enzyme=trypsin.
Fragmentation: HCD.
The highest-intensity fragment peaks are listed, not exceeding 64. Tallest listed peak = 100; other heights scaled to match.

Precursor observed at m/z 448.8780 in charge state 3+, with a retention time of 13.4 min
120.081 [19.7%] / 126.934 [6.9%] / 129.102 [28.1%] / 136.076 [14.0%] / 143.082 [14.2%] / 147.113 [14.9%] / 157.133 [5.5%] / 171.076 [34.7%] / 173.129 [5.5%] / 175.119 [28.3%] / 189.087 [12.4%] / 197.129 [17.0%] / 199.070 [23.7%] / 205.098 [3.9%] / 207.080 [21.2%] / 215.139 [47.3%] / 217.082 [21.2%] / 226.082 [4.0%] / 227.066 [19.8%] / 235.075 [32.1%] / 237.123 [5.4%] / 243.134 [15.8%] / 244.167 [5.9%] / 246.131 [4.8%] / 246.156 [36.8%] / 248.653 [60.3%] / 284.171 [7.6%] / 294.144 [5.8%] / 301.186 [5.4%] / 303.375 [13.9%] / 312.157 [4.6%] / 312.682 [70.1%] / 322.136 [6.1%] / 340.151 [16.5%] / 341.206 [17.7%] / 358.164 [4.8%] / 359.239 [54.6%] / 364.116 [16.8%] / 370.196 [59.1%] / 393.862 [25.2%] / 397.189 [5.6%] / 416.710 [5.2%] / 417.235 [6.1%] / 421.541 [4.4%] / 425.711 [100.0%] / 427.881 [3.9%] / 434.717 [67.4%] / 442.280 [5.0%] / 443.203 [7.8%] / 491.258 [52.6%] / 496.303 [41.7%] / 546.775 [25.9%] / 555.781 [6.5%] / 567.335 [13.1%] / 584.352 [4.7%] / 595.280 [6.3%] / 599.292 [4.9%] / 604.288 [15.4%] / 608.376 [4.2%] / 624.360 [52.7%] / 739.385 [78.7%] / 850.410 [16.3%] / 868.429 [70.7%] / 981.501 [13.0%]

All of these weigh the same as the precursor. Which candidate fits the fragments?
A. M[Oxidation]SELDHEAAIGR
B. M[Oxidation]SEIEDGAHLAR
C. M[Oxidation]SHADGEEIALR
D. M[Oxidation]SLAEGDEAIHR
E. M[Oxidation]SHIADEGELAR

B
The counts of b and y ions that match are 9 for A, 19 for B, 6 for C, 6 for D and 6 for E.

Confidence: near certain
Annotation:
b_2-CH4SO 171.076
y_1 175.119
SE-CO internal 189.087
SE-H2O internal 199.070
a_2 207.080
EI-CO internal 215.139
SE internal 217.082
b_2 235.075
EI internal 243.134
y_2 246.156
y_4^2+ 248.653
y_5^2+ 284.171
y_6^2+ 312.682
y_3 359.239
b_3 364.116
y_7^2+ 370.196
y_8-H2O^2+ 425.711
y_8^2+ 434.717
p-NH3^3+ 443.203
y_9^2+ 491.258
y_4 496.303
y_10-H2O^2+ 546.775
y_10^2+ 555.781
y_5 567.335
y_11^2+ 599.292
y_6 624.360
y_7 739.385
y_8-H2O 850.410
y_8 868.429
y_9 981.501